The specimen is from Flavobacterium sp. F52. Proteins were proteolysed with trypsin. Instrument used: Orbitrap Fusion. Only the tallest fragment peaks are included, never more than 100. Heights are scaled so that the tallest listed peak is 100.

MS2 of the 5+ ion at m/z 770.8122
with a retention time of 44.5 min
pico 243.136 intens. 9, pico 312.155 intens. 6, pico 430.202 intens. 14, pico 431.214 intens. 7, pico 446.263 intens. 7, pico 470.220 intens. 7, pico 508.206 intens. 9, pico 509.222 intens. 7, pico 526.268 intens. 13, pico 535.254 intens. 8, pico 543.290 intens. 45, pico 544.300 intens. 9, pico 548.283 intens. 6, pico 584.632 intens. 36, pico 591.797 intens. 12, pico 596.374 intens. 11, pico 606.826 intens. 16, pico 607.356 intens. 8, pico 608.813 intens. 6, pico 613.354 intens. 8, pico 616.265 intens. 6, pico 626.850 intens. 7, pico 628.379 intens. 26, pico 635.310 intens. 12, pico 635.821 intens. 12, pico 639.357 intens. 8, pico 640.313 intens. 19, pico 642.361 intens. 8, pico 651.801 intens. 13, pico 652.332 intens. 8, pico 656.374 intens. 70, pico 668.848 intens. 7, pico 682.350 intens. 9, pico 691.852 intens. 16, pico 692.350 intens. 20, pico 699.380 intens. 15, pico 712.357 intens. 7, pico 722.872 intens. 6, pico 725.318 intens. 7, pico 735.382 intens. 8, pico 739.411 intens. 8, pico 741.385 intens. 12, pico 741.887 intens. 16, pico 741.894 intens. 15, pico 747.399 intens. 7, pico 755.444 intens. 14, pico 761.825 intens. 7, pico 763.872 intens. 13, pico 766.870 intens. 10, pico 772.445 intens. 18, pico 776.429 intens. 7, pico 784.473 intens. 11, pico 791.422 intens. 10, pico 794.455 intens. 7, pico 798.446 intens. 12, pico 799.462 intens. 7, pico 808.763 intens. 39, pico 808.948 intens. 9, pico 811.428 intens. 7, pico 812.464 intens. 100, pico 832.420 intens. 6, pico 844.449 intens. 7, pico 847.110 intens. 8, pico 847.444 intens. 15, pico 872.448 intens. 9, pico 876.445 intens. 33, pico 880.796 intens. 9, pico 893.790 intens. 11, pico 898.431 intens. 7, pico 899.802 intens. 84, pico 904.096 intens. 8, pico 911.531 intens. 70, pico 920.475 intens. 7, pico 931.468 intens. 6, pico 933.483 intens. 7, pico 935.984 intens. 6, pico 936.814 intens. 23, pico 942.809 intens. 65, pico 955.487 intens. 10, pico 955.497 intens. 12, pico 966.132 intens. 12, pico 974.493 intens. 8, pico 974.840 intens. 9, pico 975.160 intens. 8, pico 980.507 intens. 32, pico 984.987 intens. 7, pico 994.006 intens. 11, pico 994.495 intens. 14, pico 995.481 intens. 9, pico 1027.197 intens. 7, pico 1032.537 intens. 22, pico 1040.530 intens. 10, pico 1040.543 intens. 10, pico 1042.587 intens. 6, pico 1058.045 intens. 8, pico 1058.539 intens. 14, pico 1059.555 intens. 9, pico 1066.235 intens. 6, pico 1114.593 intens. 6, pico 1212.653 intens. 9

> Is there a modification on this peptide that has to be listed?
No.

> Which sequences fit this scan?
LPAFNIVGVLEGTDPVLKNEYVVLSAHYDHIGIEK
Probability correct: 0.99

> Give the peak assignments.
internal LE at 243.136 | internal DPV at 312.155 | y4+ at 446.263 | b5-NH3+ at 526.268 | b5+ at 543.290 | y10++ at 591.797 | a6+ at 628.379 | y11++ at 635.310 | b6-NH3+ at 639.357 | internal PAFNIV at 642.361 | b6+ at 656.374 | y12++ at 691.852 | y12++ M+1 at 692.350 | y13++ at 741.385 | y13++ M+1 at 741.887 | b7+ at 755.444 | y20+++ at 776.429 | a8+ at 784.473 | b8-H2O+ at 794.455 | y21+++ at 808.763 | y7+ at 811.428 | b8+ at 812.464 | y22+++ at 847.110 | y22+++ M+1 at 847.444 | y15++ at 872.448 | y23+++ at 880.796 | y24+++ at 899.802 | b9+ at 911.531 | y25+++ at 942.809 | y8+ at 974.493 | y26+++ at 980.507 | y17-H2O++ at 984.987 | y17++ at 994.006 | y28+++ at 1032.537 | y18++ at 1058.045 | y18++ M+1 at 1058.539 | y19++ at 1114.593 | y21++ at 1212.653